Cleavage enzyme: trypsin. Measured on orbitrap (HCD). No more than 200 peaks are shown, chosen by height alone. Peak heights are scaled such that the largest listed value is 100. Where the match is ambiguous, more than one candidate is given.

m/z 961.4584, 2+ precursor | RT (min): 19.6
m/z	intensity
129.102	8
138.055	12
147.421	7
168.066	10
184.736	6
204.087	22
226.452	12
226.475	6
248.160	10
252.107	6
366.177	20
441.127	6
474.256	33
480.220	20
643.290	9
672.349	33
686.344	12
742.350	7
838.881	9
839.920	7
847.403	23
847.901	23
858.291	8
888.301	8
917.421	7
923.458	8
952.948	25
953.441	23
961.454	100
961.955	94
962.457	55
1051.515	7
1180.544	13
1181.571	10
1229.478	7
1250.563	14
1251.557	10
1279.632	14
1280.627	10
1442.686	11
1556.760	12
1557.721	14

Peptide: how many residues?
A total of 16 residues.

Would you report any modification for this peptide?
No modification to report.

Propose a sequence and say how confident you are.
DIHNYVEQNHPTPETK
Confidence: 99%

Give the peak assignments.
y2+ (248.160); y4+ (474.256); y6+ (672.349); y8+ (923.458); y9+ (1051.515); y10+ (1180.544); y11+ (1279.632); y12+ (1442.686); y13+ (1556.760); y14++ (847.403); b3+ (366.177); b4+ (480.220); b5+ (643.290); b6+ (742.350); b10+ (1250.563); y1-H2O+ (129.102); y14-NH3++ (838.881); p-NH3++ (952.948); p++ (961.454); HN internal (252.107); y14++ isotope (847.901); p++ isotope (961.955); p++ 2nd isotope (962.457); b10+ isotope (1251.557); y11+ isotope (1280.627)

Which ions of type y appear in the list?
y2, y4, y6, y8, y9, y10, y11, y12, y13 and y14.

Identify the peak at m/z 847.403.
The peak at m/z 847.403 is the ion y14++, which here means the last 14 residues (HNYVEQNHPTPETK), charge 2+.

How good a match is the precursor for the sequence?
Calculated m/z: 961.4556; error: +2.9 ppm.